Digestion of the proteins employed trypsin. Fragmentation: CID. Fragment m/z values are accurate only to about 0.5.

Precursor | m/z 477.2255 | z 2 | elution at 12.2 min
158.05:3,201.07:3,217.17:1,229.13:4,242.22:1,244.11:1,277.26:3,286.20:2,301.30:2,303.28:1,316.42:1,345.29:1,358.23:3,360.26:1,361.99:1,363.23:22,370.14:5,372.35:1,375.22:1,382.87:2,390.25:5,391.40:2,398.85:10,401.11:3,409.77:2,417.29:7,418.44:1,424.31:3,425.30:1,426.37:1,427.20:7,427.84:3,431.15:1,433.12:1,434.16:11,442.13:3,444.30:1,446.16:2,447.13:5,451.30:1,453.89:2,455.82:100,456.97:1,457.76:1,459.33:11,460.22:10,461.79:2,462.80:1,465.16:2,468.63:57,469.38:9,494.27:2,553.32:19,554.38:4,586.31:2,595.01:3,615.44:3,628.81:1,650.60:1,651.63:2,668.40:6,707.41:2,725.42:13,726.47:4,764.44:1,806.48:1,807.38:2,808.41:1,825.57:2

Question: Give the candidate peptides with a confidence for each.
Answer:
* (carb)-GGAGDYSRK	85%

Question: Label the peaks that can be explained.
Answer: b2 158.05; a3 201.07; b3 229.13; y4 2+ 277.26; y6 2+ 363.23; y3 390.25; y7 2+ 398.85; b5 401.11; y8 2+ 427.20; precursor-H2O 2+ 468.63; y4 553.32; y4 isotope 554.38; y5 668.40; y6-H2O 707.41; y6 725.42; y6 isotope 726.47